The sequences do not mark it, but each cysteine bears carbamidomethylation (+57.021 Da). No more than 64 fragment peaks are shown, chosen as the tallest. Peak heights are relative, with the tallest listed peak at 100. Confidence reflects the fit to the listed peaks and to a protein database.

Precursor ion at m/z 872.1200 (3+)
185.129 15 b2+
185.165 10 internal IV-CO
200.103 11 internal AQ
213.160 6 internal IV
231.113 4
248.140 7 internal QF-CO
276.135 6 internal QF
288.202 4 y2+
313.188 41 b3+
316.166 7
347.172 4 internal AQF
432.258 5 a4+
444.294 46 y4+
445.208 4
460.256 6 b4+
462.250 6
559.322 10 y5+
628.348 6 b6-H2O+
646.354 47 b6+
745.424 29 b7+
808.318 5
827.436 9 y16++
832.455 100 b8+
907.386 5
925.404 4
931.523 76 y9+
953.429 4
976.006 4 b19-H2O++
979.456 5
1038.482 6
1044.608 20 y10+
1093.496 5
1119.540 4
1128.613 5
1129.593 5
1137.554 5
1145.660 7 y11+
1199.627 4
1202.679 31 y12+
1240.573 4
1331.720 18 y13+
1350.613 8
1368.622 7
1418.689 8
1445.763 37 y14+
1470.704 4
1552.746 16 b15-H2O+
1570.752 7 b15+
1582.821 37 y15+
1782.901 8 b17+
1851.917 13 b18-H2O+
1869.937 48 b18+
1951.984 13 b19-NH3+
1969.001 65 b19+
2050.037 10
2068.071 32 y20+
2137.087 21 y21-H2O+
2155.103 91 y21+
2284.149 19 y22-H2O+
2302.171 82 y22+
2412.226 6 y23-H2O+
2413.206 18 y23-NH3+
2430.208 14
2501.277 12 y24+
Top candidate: IAQFSVVSEAHNEGTIVSVSDGVIR
How sure: confident
Mods: none
Molecular formula: C113H184N32O39
Monoisotopic mass: 2613.3398 Da
Mass error: -0.6 ppm
Share of listed intensity explained: 89%
Cleavages seen: 22 of 24
From protein: ATP synthase subunit alpha (atpA, A0A0A5MJ03)
Protein positions: 16-40
Species: Enterobacter cloacae

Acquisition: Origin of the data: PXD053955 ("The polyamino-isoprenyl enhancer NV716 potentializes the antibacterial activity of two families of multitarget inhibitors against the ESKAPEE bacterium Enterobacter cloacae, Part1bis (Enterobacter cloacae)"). The sample comes from Enterobacter cloacae. Experimental condition: strain: ATCC 23355; material: cell lysate; extract: streptavidin enrichment of click-labelled proteins. The proteins were cleaved with trypsin. Measured on Q Exactive Plus. Fragment peaks have been charge-reduced to 1+ wherever their charge could be determined.